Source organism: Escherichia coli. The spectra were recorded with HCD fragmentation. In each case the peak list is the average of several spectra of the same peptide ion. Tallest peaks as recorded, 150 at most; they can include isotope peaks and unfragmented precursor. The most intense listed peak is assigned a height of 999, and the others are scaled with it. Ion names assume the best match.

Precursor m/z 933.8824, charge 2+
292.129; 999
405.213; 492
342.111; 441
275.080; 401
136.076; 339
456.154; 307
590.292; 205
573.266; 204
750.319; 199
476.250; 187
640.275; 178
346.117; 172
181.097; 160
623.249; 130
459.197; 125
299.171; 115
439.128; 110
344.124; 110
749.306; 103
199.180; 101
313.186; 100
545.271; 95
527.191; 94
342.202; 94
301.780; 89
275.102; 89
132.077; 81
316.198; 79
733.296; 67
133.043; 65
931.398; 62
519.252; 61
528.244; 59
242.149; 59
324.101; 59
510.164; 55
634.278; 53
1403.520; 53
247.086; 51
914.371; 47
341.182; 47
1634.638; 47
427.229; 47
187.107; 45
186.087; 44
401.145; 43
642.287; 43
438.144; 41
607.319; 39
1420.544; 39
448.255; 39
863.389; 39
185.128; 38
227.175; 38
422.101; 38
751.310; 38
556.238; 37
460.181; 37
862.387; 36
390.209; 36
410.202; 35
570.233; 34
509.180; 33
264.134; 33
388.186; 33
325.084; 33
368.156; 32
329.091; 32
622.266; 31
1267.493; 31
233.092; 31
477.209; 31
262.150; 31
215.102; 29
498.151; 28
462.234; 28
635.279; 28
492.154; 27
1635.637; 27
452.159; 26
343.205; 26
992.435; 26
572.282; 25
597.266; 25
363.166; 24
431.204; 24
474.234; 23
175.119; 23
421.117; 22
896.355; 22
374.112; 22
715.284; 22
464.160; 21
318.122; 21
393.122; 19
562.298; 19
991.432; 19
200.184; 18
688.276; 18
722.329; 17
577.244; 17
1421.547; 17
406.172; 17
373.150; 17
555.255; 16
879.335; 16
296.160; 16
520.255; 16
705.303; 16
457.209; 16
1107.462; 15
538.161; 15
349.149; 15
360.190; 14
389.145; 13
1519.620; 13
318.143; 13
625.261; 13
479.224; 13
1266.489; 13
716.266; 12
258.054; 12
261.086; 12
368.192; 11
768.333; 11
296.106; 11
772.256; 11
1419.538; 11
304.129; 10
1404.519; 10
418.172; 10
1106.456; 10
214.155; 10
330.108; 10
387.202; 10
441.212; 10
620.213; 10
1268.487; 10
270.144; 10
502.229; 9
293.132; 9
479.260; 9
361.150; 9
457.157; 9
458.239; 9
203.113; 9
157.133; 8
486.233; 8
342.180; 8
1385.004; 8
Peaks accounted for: 175.119 -> y1 +R, 262.150 -> y2 +S, 390.209 -> y3 +Q, 519.252 -> y4 +E, 634.278 -> y5 +D, 749.306 -> y6 +D, 862.387 -> y7 +I, 991.432 -> y8 +E, 1106.456 -> y9 +D, 227.175 -> b2 +LI, 342.202 -> b3 +D, 502.229 -> y4-NH3, 199.180 -> a2, 200.184 -> a2 13C, 343.205 -> b3 13C, 520.255 -> y4 13C, 635.279 -> y5 13C, 863.389 -> y7 13C
Interpretation: LIDVH(+79.97)CDEIDDEQSR (90%)
Molecular formula: C72H116N21O33PS | Calculated monoisotopic mass: 1865.7503 Da | Cleavages seen: 11 of 14 | Source protein: Cytosine deaminase (codA, P25524) | Residues: 211-225 | Taxon: Escherichia coli | Order not fixed by the main ion series: V4-C6